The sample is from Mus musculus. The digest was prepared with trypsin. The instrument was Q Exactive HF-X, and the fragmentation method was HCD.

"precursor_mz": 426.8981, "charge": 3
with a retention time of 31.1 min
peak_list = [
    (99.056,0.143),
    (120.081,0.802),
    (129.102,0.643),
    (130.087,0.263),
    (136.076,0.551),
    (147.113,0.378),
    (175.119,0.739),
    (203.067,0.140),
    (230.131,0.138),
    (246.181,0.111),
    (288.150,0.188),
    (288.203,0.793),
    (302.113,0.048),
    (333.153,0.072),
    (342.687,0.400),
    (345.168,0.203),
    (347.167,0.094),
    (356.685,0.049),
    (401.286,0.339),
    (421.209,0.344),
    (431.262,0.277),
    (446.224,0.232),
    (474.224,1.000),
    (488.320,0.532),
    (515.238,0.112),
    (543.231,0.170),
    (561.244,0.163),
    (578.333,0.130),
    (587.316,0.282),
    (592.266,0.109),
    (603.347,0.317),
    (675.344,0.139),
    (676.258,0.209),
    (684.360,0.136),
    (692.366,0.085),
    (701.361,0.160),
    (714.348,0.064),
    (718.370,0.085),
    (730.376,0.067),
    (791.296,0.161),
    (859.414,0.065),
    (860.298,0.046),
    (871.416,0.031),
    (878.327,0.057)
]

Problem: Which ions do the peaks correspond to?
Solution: imm(F) at 120.081; y1-H2O at 129.102; y1-NH3 at 130.087; y1 at 147.113; y2 at 246.181; internal FGQ at 333.153; y4 at 431.262; b4 at 474.224; y5 at 578.333; b5 at 587.316; y6-NH3 at 675.344; y6 at 692.366; b6 at 701.361

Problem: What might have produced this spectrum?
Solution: TRSEINFGQVK
Certainty: high

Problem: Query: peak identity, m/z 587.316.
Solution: m/z 587.316 corresponds to b5, i.e. the first 5 residues (TRSEI), charge 1+.